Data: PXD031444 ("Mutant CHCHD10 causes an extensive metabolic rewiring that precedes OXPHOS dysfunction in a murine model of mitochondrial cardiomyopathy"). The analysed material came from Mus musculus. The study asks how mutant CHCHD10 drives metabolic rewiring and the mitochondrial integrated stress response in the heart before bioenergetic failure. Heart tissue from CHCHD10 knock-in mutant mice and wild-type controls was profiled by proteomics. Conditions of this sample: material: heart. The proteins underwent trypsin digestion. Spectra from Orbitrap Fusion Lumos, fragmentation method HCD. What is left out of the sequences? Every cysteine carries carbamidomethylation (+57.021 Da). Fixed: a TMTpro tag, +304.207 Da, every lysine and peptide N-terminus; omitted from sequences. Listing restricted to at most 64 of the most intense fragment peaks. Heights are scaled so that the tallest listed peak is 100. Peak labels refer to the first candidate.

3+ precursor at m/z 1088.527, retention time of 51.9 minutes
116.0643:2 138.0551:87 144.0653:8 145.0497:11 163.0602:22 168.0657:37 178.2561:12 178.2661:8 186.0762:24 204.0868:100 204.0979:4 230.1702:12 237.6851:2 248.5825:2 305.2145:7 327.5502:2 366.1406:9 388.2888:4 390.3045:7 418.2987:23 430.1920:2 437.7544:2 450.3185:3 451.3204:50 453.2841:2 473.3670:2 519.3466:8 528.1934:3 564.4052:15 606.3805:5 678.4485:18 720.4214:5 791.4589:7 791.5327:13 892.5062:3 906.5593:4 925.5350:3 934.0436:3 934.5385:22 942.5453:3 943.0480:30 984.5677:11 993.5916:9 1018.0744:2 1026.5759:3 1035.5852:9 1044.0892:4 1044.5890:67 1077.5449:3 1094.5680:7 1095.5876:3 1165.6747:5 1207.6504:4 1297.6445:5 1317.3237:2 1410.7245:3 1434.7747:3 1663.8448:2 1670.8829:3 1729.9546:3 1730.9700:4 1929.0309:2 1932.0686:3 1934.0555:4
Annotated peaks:
  451.3204 y1 +K
  564.4052 y2 +I
  678.4485 y3 +N
  791.5327 y4 +L
  906.5593 y5 +D
  993.5916 y6 +S
  1165.6747 y8 +AT
  418.2987 b1 +I
  519.3466 b2 +T
  606.3805 b3 +S
  720.4214 b4 +N
  791.4589 b5 +A
  892.5062 b6 +T
  1094.5680 b8 +SD
  1207.6504 b9 +L
  1434.7747 b11 +NI
  1077.5449 b8-NH3
  390.3045 a1
  138.0551 oxonium HexNAc fragment
  144.0653 oxonium HexNAc fragment
  168.0657 oxonium HexNAc-2H2O
  186.0762 oxonium HexNAc-H2O
  204.0868 oxonium HexNAc
  366.1406 oxonium HexHexNAc
  528.1934 oxonium Hex2HexNAc
  943.0480 Y0^2
  1044.5890 Y1^2
  430.1920 SDLN internal
  305.2145 cleaved tag
Call: ITSN[+1378.4757]ATSDLNIK
Posterior probability: 90%
Modified residues: an N-glycan of composition HexNAc2Hex6 on N4; Theoretical neutral mass: 3262.5570 Da; Intensity explained: 75%; Backbone bonds with an ion: 11 of 11